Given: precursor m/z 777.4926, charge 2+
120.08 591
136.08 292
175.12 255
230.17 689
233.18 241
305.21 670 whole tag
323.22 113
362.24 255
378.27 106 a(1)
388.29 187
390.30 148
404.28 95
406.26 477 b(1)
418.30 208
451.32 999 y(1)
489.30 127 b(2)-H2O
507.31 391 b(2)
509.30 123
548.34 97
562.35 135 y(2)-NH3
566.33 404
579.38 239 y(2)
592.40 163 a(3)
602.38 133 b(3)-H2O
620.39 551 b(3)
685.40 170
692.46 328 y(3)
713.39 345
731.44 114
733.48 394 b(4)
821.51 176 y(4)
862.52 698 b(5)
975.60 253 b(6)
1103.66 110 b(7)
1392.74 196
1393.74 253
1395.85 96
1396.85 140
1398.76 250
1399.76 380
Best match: (+304.21)-TTLLELQK(+304.21)
Estimated probability: 0.99
Runners-up: none in contention
PTMs: a TMTpro tag on the N-terminus and a TMTpro tag on K8
Chemical formula: C58[13C]14H126N12[15N]4O20
Monoisotopic mass: 1552.9685 Da
Explained intensity: 51%
Cleavages seen: 7 of 7
From protein: Ubiquitin carboxyl-terminal hydrolase 34 (Usp34, A0A8I5ZVK3)
Position in protein: 1976-1983
Protein's organism: Rattus norvegicus
Observed mass: 1552.971 Da
Residues whose order the peaks leave open: none

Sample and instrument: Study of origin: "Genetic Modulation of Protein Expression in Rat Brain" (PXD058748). Taxonomy: Rattus norvegicus. Conditions of this sample: material: whole brain. The enzyme used for digestion was trypsin. The measurements used Orbitrap Fusion as the mass spectrometer and HCD for fragmentation.